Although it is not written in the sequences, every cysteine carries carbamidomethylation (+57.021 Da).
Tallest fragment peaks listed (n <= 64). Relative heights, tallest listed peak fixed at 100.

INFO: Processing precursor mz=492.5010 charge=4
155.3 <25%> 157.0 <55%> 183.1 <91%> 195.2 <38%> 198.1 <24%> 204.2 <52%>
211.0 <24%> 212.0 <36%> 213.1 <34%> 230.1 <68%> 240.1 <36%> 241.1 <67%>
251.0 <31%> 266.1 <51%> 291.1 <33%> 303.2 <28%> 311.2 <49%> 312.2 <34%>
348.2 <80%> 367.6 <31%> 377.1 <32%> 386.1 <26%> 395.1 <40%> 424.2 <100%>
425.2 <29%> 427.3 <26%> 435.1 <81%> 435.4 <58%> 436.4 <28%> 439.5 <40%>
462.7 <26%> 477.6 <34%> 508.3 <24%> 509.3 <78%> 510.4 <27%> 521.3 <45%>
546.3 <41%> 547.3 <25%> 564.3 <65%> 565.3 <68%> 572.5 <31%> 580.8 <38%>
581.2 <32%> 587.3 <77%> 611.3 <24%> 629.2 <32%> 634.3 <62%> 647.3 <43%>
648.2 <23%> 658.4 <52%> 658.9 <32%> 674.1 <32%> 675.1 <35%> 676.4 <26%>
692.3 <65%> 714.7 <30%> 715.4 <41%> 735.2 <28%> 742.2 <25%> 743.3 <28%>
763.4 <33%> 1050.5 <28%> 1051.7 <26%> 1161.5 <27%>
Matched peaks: 204.2 [y2] | 230.1 [a2] | 240.1 [b2-H2O] | 291.1 [y3] | 311.2 [b3-H2O] | 348.2 [y4] | 424.2 [b4-H2O] | 425.2 [b4-H2O isotope] | 435.1 [y5] | 439.5 [y12 3+] | 509.3 [y14 3+] | 521.3 [b5-H2O] | 564.3 [y6] | 658.4 [y12 2+] | 692.3 [y7] | 714.7 [y13 2+] | 763.4 [y14 2+] | 1050.5 [y10] | 1161.5 [y11-NH3]
Candidates:
1. QEALPLHQETKQESGSGK [0.99]
Modified residues: none | Elemental formula: C82H135N25O31 | Calculated monoisotopic mass: 1965.9756 Da | Mass error: -0.3 ppm | Explained intensity: 37% | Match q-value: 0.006 | From protein: Kinectin (KTN1, Q86UP2) | Organism: Homo sapiens | Order not fixed by the main ion series: Q1-L4, H7-Q8, E9-K11, G17-K18

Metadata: The analysed material came from Homo sapiens. The study examines which proteins interact with serine-2-phosphorylated RNA polymerase II (Polr2a) after DNA double-strand breaks. U2OS cells were left untreated or treated with neocarzinostatin for 30 minutes or 2 hours. Lysates were immunoprecipitated with an anti-S2P-RNAPII antibody or control IgG and analysed by label-free quantitation. Experimental condition: strain: U2OS; material: cell lysate immunoprecipitate; treatment: neocarzinostatin; time: 2 h; antibody: S2P-RNAPII; extract: immunoprecipitation, on-bead digestion. The proteins underwent trypsin digestion. Acquired on Orbitrap Fusion Lumos with HCD. Fragment tolerance: 0.5 m/z.